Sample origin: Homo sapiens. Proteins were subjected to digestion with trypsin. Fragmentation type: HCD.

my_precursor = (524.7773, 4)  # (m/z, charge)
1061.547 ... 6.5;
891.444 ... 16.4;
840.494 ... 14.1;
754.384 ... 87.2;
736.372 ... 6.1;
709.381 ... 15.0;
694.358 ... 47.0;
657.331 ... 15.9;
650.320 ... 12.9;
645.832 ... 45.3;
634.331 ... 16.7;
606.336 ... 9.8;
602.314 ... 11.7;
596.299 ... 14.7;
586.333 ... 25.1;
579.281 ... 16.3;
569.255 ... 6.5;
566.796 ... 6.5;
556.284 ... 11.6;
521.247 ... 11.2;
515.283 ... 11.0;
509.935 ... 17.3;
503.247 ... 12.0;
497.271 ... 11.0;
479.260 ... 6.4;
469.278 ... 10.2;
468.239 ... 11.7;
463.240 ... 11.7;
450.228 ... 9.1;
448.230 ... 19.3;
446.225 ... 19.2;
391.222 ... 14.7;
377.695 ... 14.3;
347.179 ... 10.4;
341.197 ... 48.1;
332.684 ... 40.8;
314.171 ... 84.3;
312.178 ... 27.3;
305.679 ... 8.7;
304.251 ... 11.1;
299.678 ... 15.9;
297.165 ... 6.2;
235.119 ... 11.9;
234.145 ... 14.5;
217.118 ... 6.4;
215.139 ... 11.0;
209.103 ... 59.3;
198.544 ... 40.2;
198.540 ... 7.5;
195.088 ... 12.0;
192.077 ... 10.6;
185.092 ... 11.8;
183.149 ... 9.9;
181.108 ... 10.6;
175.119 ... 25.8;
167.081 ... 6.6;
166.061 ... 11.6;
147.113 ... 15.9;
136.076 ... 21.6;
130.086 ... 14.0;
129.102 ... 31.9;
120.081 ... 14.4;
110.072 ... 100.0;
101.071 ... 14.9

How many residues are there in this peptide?
20 amino acid residues.

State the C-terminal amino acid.
Lysine, K.

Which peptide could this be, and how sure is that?
AHKMQLPSAAGLHPTGHQSK (99%)

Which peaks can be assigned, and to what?
147.113 y1, 234.145 y2, 556.284 y5, 657.331 y6, 754.384 y7, 377.695 y7^2, 891.444 y8, 446.225 y8^2, 1061.547 y10, 566.796 y11^2, 602.314 y12^2, 645.832 y13^2, 694.358 y14^2, 463.240 y14^3, 209.103 b2, 468.239 b4, 596.299 b5, 709.381 b6, 129.102 y1-H2O, 130.086 y1-NH3, 217.118 y2-NH3, 736.372 y7-H2O, 450.228 b4-H2O, 181.108 a2, 167.081 int PS-H2O, 185.092 int PS, 195.088 int GH, 235.119 int HP, 497.271 int PSAAGL, 521.247 int PTGHQ, 101.071 imm. Q, 110.072 imm. H

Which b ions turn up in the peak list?
b2, b4, b5 and b6.